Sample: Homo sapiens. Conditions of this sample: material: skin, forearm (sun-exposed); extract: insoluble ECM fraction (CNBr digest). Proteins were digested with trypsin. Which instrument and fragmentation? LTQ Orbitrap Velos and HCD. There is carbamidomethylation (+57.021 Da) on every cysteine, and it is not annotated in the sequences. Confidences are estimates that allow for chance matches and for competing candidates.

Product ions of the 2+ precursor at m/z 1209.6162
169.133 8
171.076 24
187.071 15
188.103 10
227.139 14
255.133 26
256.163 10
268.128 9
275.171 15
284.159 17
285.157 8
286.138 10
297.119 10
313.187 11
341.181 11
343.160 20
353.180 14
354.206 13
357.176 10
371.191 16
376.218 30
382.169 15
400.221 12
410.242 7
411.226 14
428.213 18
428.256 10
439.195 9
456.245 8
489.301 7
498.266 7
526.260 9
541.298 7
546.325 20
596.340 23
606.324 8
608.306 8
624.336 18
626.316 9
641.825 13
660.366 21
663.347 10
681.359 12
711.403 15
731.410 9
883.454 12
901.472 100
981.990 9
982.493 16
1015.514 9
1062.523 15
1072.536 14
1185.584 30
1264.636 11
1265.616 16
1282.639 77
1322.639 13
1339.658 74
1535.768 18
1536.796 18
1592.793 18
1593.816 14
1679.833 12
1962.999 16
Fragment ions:
275.171,y_3
376.218,y_4
489.301,y_5
546.325,y_6
660.366,y_7
731.410,y_8
901.472,y_10
1015.514,y_11
1072.536,y_12
1185.584,y_13
1282.639,y_14
641.825,y_14^2
1339.658,y_15
1535.768,y_17
1592.793,y_18
1679.833,y_19
1962.999,y_22
981.990,y_22^2
187.071,b_2
286.138,b_3
343.160,b_4
456.245,b_5
626.316,b_7
883.454,b_10
1264.636,y_14-18
1265.616,y_14-17
1322.639,y_15-17
268.128,b_3-18
608.306,b_7-18
171.076,internal P[Oxidation]G
227.139,internal LP[Oxidation]
284.159,internal GLP[Oxidation]
285.157,internal NGL
341.181,internal GLP[Oxidation]G
371.191,internal P[Oxidation]GLS
382.169,internal PP[Oxidation]GN
428.213,internal P[Oxidation]GLSG
526.260,internal P[Oxidation]GANGL
982.493,y_22^2 isotope
Ranking: {"GEVGLP[Oxidation]GLSGPVGPP[Oxidation]GNP[Oxidation]GANGLTGAK": "medium"}